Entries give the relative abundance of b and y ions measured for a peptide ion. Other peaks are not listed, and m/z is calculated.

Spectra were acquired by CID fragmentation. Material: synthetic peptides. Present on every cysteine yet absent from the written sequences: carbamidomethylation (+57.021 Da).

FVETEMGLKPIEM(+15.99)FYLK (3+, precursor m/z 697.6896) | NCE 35
[247.144, 0.05] b2
[376.187, 0.02] b3
[477.234, 0.01] b4
[518.263, 0.02] b9(2+)
[528.775, 0.14] y8(2+)
[566.789, 0.02] b10(2+)
[592.823, 0.04] y9(2+)
[606.277, 0.03] b5
[623.331, 0.03] b11(2+)
[649.365, 0.02] y10(2+)
[677.876, 0.07] y11(2+)
[687.852, 0.05] b12(2+)
[717.364, 0.01] y5
[737.317, 0.02] b6
[743.396, 0.13] y12(2+)
[794.339, 0.02] b7
[807.917, 0.07] y13(2+)
[846.407, 0.02] y6
[858.441, 0.19] y14(2+)
[907.423, 0.06] b8
[916.436, 0.02] b15(2+)
[922.962, 1.00] y15(2+)
[959.491, 0.01] y7
[972.496, 0.06] y16(2+)
[1035.518, 0.03] b9
[1056.543, 0.07] y8

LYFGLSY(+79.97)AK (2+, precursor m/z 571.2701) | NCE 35
[218.150, 0.02] y2
[277.155, 0.27] b2
[424.223, 0.13] b3
[433.196, 0.16] y7(2+)
[461.180, 0.11] y3
[481.245, 0.07] b4
[514.728, 0.11] y8(2+)
[548.212, 0.40] y4
[594.329, 0.09] b5
[661.296, 0.09] y5
[681.361, 0.06] b6
[718.317, 0.35] y6
[865.386, 1.00] y7
[924.390, 0.03] b7
[995.427, 0.06] b8
[1028.449, 0.04] y8

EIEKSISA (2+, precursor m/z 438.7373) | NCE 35
[177.087, 1.00] y2
[243.134, 0.04] b2
[317.674, 0.13] y6(2+)
[377.203, 0.22] y4
[394.213, 0.43] b7(2+)
[505.298, 0.26] y5
[634.341, 0.17] y6
[700.388, 0.04] b6

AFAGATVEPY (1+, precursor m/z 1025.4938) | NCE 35
[408.177, 0.02] y3
[418.208, 0.03] b5
[519.256, 0.05] b6
[608.293, 0.03] y5
[618.325, 0.20] b7
[736.351, 0.03] y7
[747.367, 1.00] b8
[807.388, 0.07] y8
[844.420, 0.18] b9

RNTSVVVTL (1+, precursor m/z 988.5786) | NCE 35
[372.199, 0.10] b3
[431.286, 0.02] y4
[459.231, 0.10] b4
[530.355, 0.31] y5
[558.299, 0.23] b5
[657.368, 0.36] b6
[718.435, 0.02] y7
[756.436, 0.65] b7
[832.477, 0.02] y8
[857.484, 1.00] b8

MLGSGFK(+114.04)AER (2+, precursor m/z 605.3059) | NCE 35
[175.119, 0.03] y1
[245.132, 0.19] b2
[302.153, 0.08] b3
[304.162, 0.09] y2
[375.199, 0.22] y3
[382.706, 0.02] y5(2+)
[389.185, 0.04] b4
[411.217, 0.06] y6(2+)
[446.207, 0.59] b5
[454.733, 0.11] y7(2+)
[483.244, 1.00] y8(2+)
[518.250, 0.02] b9(2+)
[539.786, 0.37] y9(2+)
[593.275, 0.05] b6
[617.337, 0.22] y4
[764.405, 0.49] y5
[821.426, 0.35] y6
[835.413, 0.13] b7
[906.450, 0.06] b8
[908.458, 0.17] y7
[965.480, 0.84] y8
[1035.493, 0.10] b9
[1078.564, 0.05] y9

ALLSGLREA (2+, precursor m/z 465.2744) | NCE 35
[185.128, 0.42] b2
[219.098, 0.04] y2
[298.213, 0.30] b3
[356.229, 0.01] b7(2+)
[373.214, 0.61] y7(2+)
[375.199, 0.15] y3
[385.245, 0.26] b4
[420.751, 0.28] b8(2+)
[429.756, 0.05] y8(2+)
[442.266, 0.11] b5
[488.283, 0.15] y4
[545.304, 0.50] y5
[555.350, 0.09] b6
[632.336, 1.00] y6
[711.451, 0.16] b7
[745.420, 0.77] y7
[840.494, 0.04] b8

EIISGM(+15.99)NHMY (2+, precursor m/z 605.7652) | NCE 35
[182.081, 0.03] y1
[243.134, 0.11] b2
[313.122, 0.01] y2
[356.218, 0.07] b3
[428.160, 0.16] y7(2+)
[443.250, 0.04] b4
[450.181, 0.04] y3
[484.702, 0.81] y8(2+)
[500.271, 0.02] b5
[515.228, 0.12] b9(2+)
[541.244, 0.02] y9(2+)
[564.224, 0.14] y4
[647.307, 0.01] b6
[711.259, 0.07] y5
[768.280, 0.32] y6
[855.312, 1.00] y7
[898.409, 0.01] b8
[968.396, 0.29] y8
[1029.449, 0.03] b9

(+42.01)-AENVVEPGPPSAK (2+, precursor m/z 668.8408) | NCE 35
[243.098, 0.02] b2
[357.140, 0.14] b3
[441.240, 0.01] y9(2+)
[456.209, 0.52] b4
[499.287, 0.06] y5
[547.796, 0.05] y11(2+)
[555.277, 0.36] b5
[556.309, 0.10] y6
[612.317, 0.06] y12(2+)
[653.362, 1.00] y7
[684.320, 0.30] b6
[781.373, 0.02] b7
[782.404, 0.35] y8
[838.394, 0.03] b8
[881.473, 0.49] y9
[980.541, 0.02] y10
[1119.532, 0.01] b11
[1190.569, 0.02] b12

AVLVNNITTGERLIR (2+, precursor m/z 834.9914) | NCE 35
[284.197, 0.20] b3
[288.203, 0.04] y2
[383.265, 0.11] b4
[401.287, 0.21] y3
[422.754, 0.05] y7(2+)
[473.277, 0.01] y8(2+)
[497.308, 0.13] b5
[529.819, 0.05] y9(2+)
[557.388, 0.45] y4
[586.841, 0.26] y10(2+)
[611.351, 0.08] b6
[634.852, 0.10] b12(2+)
[643.862, 0.13] y11(2+)
[686.431, 0.04] y5
[691.394, 0.07] b13(2+)
[693.397, 0.17] y12(2+)
[724.435, 0.29] b7
[743.452, 0.16] y6
[747.936, 0.12] b14(2+)
[749.939, 0.28] y13(2+)
[799.473, 0.23] y14(2+)
[825.483, 1.00] b8
[844.500, 0.04] y7
[926.531, 0.05] b9
[945.548, 0.16] y8
[983.552, 0.03] b10
[1058.632, 0.06] y9
[1112.595, 0.12] b11
[1172.675, 0.05] y10
[1268.696, 0.18] b12
[1286.718, 0.12] y11
[1381.780, 0.08] b13
[1385.786, 0.04] y12
[1494.864, 0.60] b14
[1498.870, 0.02] y13

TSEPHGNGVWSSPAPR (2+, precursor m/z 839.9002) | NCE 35
[272.172, 0.04] y2
[440.262, 0.11] y4
[478.751, 0.03] y9(2+)
[527.294, 0.12] y5
[552.241, 0.08] b5
[564.283, 0.03] y11(2+)
[576.757, 0.03] b11(2+)
[609.263, 0.07] b6
[614.326, 0.18] y6
[620.273, 0.03] b12(2+)
[632.813, 0.16] y12(2+)
[668.799, 0.05] b13(2+)
[681.339, 1.00] y13(2+)
[723.306, 0.09] b7
[745.860, 0.08] y14(2+)
[752.844, 0.07] b15(2+)
[780.327, 0.08] b8
[789.376, 0.08] y15(2+)
[800.405, 0.34] y7
[879.396, 0.12] b9
[899.473, 0.05] y8
[956.495, 0.18] y9
[1065.475, 0.08] b10
[1070.538, 0.12] y10
[1127.559, 0.32] y11
[1152.507, 0.05] b11
[1239.539, 0.07] b12
[1264.618, 0.07] y12
[1361.671, 0.07] y13
[1407.629, 0.04] b14
[1504.682, 0.03] b15

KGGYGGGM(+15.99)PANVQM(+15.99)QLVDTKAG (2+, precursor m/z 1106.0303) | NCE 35
[376.219, 0.19] y4
[491.246, 0.12] y5
[590.314, 0.04] y6
[660.335, 0.15] y12(2+)
[724.308, 0.15] b8
[811.377, 0.08] b16(2+)
[892.398, 0.08] b10
[968.948, 0.08] b19(2+)
[978.492, 0.04] y9
[1006.441, 0.08] b11
[1013.472, 0.12] y20(2+)
[1032.996, 0.15] b20(2+)
[1041.983, 1.00] y21(2+)
[1068.514, 0.31] b21(2+)
[1205.620, 0.04] y11
[1233.568, 0.08] b13
[1319.662, 0.08] y12
[1380.604, 0.04] b14
[1487.752, 0.23] y14
[1621.746, 0.08] b16
[1720.815, 0.15] b17
[1835.841, 0.35] b18

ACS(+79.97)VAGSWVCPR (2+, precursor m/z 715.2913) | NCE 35
[232.075, 0.06] b2
[272.172, 0.26] y2
[399.073, 0.04] b3
[431.205, 0.01] y7(2+)
[432.202, 1.00] y3
[466.724, 0.03] y8(2+)
[498.142, 0.02] b4
[516.258, 0.02] y9(2+)
[531.271, 0.44] y4
[569.179, 0.22] b5
[599.757, 0.06] y10(2+)
[626.200, 0.03] b6
[804.382, 0.18] y6
[861.404, 0.81] y7
[899.312, 0.02] b8
[932.441, 0.82] y8
[998.380, 0.11] b9
[1031.509, 0.07] y9
[1158.411, 0.09] b10
[1198.507, 0.07] y10
[1255.464, 0.03] b11

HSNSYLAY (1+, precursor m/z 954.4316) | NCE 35
[339.141, 0.03] b3
[426.173, 0.04] b4
[529.266, 0.01] y4
[589.237, 0.14] b5
[702.321, 0.62] b6
[730.341, 0.02] y6
[773.358, 1.00] b7
[817.373, 0.02] y7